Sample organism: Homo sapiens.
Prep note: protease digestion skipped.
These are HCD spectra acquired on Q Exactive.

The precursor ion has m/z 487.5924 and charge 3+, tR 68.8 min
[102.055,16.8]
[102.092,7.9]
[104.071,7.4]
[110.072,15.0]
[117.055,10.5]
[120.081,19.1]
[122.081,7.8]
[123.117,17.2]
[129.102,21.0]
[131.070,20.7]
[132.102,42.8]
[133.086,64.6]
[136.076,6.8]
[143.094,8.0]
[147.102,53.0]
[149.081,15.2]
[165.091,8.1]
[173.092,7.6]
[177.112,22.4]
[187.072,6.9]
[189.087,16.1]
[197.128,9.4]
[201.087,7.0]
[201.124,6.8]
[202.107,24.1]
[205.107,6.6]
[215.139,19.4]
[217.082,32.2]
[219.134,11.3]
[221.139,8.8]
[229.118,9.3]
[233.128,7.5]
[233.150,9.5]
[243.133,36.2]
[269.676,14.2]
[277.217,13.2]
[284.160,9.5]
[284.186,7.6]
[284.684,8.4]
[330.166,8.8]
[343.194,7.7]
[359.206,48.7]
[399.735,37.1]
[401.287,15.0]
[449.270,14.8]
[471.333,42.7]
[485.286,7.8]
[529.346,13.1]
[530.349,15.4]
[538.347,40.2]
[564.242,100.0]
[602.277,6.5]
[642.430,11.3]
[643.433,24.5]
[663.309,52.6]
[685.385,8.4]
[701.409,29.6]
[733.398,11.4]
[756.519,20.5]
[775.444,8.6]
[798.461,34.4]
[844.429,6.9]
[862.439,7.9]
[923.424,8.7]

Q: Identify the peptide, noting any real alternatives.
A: REYDVPYHIRL
How sure: almost certain

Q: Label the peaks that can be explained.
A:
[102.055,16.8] [E immonium]
[102.092,7.9] [?]
[104.071,7.4] [?]
[110.072,15.0] [H immonium]
[117.055,10.5] [?]
[120.081,19.1] [?]
[122.081,7.8] [?]
[123.117,17.2] [?]
[129.102,21.0] [?]
[131.070,20.7] [?]
[132.102,42.8] [y1]
[133.086,64.6] [?]
[136.076,6.8] [Y immonium]
[143.094,8.0] [?]
[147.102,53.0] [?]
[149.081,15.2] [?]
[165.091,8.1] [?]
[173.092,7.6] [?]
[177.112,22.4] [?]
[187.072,6.9] [?]
[189.087,16.1] [?]
[197.128,9.4] [?]
[201.087,7.0] [?]
[201.124,6.8] [?]
[202.107,24.1] [?]
[205.107,6.6] [?]
[215.139,19.4] [?]
[217.082,32.2] [?]
[219.134,11.3] [?]
[221.139,8.8] [?]
[229.118,9.3] [?]
[233.128,7.5] [?]
[233.150,9.5] [?]
[243.133,36.2] [?]
[269.676,14.2] [y4(2+)]
[277.217,13.2] [?]
[284.160,9.5] [?]
[284.186,7.6] [?]
[284.684,8.4] [?]
[330.166,8.8] [?]
[343.194,7.7] [?]
[359.206,48.7] [?]
[399.735,37.1] [y6(2+)]
[401.287,15.0] [y3]
[449.270,14.8] [y7(2+)]
[471.333,42.7] [?]
[485.286,7.8] [?]
[529.346,13.1] [?]
[530.349,15.4] [?]
[538.347,40.2] [y4]
[564.242,100.0] [b4]
[602.277,6.5] [?]
[642.430,11.3] [?]
[643.433,24.5] [?]
[663.309,52.6] [b5]
[685.385,8.4] [?]
[701.409,29.6] [y5]
[733.398,11.4] [?]
[756.519,20.5] [?]
[775.444,8.6] [?]
[798.461,34.4] [y6]
[844.429,6.9] [?]
[862.439,7.9] [?]
[923.424,8.7] [b7]

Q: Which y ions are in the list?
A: y1, y3, y4, y5, y6 and y7.

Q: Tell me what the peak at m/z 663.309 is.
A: m/z 663.309 is assigned as b5, that is, the first 5 residues (REYDV), charge 1+.

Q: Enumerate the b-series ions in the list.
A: b4, b5 and b7.

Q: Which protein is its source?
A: DNA polymerase epsilon catalytic subunit A (POLE, Q07864), residues 222 to 232.